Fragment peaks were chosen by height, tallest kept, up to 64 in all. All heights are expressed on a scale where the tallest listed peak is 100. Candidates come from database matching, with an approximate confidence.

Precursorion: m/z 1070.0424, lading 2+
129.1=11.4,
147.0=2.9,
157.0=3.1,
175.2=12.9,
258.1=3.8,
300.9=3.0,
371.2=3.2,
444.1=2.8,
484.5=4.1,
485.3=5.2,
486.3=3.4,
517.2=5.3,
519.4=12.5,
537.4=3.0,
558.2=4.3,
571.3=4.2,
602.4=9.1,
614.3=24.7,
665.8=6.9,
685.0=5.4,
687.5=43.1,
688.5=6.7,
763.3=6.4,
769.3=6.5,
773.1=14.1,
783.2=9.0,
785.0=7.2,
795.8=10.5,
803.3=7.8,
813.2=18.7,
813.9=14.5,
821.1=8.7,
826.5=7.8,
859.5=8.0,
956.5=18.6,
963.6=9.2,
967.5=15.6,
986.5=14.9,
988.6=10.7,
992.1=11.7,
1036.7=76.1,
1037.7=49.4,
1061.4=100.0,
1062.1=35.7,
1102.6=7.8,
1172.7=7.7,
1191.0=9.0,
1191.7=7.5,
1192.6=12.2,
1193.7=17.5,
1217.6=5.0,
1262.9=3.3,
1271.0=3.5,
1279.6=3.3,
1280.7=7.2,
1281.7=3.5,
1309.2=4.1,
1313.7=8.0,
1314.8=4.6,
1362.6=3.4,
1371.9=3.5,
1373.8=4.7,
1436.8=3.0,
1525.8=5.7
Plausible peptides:
* RGPTSDSHEALEKEVQSLR: 0.99
Elemental formula: C88H147N29O33
Precursor error: -0.6 ppm
Matched intensity: 33%
Peak assignments: 175.2 = y1; 602.4 = y5; 859.5 = y7; 988.6 = y8; 1172.7 = y10; 1525.8 = y13; 821.1 = y14(2+); 963.6 = y17(2+); 992.1 = y18(2+); 614.3 = b6; 967.5 = b9; 1280.7 = b12; 485.3 = y4-H2O; 129.1 = a1; 1061.4 = p-H2O(2+); 1281.7 = b12+i

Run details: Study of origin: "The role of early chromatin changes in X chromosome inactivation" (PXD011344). The sample was taken from Mus musculus. Sample details: strain: TX1072 female embryonic stem cell line or derived clone; material: embryonic stem cell nuclear extract; extract: anti-FLAG immunoprecipitation, on-bead digest. The protein sample was treated with trypsin for digestion. For these measurements the instrument was Orbitrap Fusion and fragmentation was done by HCD. The fragment scans are low resolution (about ±0.5 m/z).